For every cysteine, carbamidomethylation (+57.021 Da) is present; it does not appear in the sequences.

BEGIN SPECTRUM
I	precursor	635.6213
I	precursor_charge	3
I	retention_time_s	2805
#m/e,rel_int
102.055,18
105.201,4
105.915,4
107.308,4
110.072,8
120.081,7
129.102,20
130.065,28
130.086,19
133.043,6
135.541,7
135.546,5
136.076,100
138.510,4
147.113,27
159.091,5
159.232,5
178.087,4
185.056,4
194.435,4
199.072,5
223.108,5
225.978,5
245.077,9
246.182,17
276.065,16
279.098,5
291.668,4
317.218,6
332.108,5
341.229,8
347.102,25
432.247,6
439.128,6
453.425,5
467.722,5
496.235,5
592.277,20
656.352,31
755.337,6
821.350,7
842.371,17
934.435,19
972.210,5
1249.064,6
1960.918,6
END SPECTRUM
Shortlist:
1. LARWEYDESYCDAVK, probability 0.99
Formula: C84H121N21O28S | Monoisotopic mass: 1903.8411 Da | Matched intensity: 74% | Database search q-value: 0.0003 | From protein: Glycosaminoglycan xylosylkinase (Fam20b, Q8VCS3) | Taxon: Mus musculus | Observed mass: 1903.842 Da | Stretches of unproven order: L1-R3, W4-E5, Y6-D7
Peaks accounted for: 102.055 is E immonium, 129.102 is y1-H2O+, 130.086 is y1-NH3+, 133.043 is C(cam) immonium, 136.076 is Y immonium, 147.113 is y1+, 159.091 is W immonium, 245.077 is int(DE), 246.182 is y2+, 276.065 is int(CD), 279.098 is int(YD), 317.218 is y3+, 332.108 is int(DES), 341.229 is b3+, 347.102 is int(CDA), 432.247 is y4+, 439.128 is int(YCD), 467.722 is b7++, 592.277 is y5+, 656.352 is b5+, 755.337 is y6+, 842.371 is y7+, 934.435 is b7+

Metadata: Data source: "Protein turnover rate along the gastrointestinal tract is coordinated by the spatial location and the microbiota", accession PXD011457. Taxonomy: Mus musculus. Sample conditions: fraction: SAX fraction pH 3. The peptides come from proteins digested with trypsin. Ions fragmented via HCD.